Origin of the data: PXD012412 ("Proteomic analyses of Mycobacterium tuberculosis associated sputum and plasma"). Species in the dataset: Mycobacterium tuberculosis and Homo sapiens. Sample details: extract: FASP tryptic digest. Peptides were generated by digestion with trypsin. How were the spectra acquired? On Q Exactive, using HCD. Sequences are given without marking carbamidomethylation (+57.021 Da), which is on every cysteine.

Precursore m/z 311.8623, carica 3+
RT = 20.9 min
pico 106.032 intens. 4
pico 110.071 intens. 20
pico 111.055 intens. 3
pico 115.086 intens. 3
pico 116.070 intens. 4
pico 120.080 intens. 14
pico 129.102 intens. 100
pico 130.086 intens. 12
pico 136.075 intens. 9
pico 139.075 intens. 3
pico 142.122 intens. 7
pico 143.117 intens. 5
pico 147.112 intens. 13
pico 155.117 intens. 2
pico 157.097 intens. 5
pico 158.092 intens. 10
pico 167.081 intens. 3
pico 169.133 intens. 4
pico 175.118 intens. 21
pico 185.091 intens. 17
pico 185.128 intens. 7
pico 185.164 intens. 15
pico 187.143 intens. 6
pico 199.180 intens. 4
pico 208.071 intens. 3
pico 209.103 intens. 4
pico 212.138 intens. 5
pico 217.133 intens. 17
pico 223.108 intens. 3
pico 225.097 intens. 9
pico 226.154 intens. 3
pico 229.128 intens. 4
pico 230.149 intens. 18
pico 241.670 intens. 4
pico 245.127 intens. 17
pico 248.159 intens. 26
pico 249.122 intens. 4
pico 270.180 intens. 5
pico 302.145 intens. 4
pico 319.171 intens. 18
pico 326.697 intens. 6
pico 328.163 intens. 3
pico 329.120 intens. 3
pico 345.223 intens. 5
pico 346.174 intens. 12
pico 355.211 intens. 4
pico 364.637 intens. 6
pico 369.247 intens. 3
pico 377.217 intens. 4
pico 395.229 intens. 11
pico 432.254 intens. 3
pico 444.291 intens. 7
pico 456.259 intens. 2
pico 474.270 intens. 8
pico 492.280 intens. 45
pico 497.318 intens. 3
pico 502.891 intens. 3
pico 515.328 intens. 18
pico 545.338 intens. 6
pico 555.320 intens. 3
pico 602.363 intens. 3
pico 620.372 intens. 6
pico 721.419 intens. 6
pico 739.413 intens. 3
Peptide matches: {"VITKPFTK": 0.99}
Chemical formula: C45H76N10O11 | Calculated monoisotopic mass: 932.5695 Da | Matched intensity: 50% | Cleavages seen: 6 of 7 | From protein: Sodium-dependent phosphate transport protein 2B (SLC34A2, O95436) | Position in protein: 266-273 | Precursor neutral mass: 932.565 Da | Order not fixed by the main ion series: V1-I2
Peak assignments:
- y1-H2O, 129.102
- y4, 492.280
- y2, 248.159
- y2-H2O, 230.149
- a2, 185.164
- imm F, 120.080
- y1, 147.112
- y1-NH3, 130.086
- internal-PFT, 346.174
- y3, 395.229
- y4-H2O, 474.270
- y5, 620.372
- y6, 721.419
- b5²⁺, 270.180
- y2-NH3²⁺, 116.070
- y3-H2O, 377.217
- internal-PFT-H2O, 328.163
- y5-H2O, 602.363